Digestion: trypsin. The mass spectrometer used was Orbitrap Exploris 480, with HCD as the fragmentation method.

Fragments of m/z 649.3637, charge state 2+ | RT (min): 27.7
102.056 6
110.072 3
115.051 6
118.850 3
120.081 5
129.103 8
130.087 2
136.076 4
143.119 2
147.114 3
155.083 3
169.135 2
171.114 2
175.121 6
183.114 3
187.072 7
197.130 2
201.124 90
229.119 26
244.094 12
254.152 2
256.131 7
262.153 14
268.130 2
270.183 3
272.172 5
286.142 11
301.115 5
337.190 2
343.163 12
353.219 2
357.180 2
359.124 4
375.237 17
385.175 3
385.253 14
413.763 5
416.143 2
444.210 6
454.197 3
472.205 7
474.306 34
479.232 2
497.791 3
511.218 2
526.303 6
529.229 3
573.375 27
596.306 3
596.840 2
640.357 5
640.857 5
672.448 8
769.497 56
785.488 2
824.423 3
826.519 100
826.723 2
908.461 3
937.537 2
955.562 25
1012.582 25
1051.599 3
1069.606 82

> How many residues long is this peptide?
Residue count: 13.

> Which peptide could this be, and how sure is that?
DLGGEGPVVVISR (99%)

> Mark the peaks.
- y1, 175.121
- y2, 262.153
- y3, 375.237
- y4, 474.306
- y5, 573.375
- y6, 672.448
- y7, 769.497
- y7(2+), 385.253
- y8, 826.519
- y8(2+), 413.763
- y9, 955.562
- y10, 1012.582
- y11, 1069.606
- b2, 229.119
- b3, 286.142
- b4, 343.163
- b5, 472.205
- b6, 529.229
- b9, 824.423
- y10-18(2+), 497.791
- y11-18, 1051.599
- y11-18(2+), 526.303
- b3-18, 268.130
- b5-18, 454.197
- b6-18, 511.218
- a2, 201.124
- a5, 444.210
- precursor-18(2+), 640.357
- internal GG, 115.051
- internal LG-28, 143.119
- internal GP, 155.083
- internal PV-28, 169.135
- internal LG, 171.114
- internal GE, 187.072
- internal PV, 197.130
- internal GGE, 244.094
- internal GPV, 254.152
- internal GGEG, 301.115
- internal GPVV, 353.219
- internal LGGE, 357.180
- imm. E, 102.056
- precursor-18(2+)+i, 640.857

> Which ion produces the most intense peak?
The peak at m/z 826.519 comes from y8, that is, the last 8 residues (GPVVVISR), charge 1+.

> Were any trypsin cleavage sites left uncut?
Zero.

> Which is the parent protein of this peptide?
Phosphate-binding protein (C3Y92_03205, A0A4P6HGM9, Solidesulfovibrio carbinolicus), residues 136 to 148.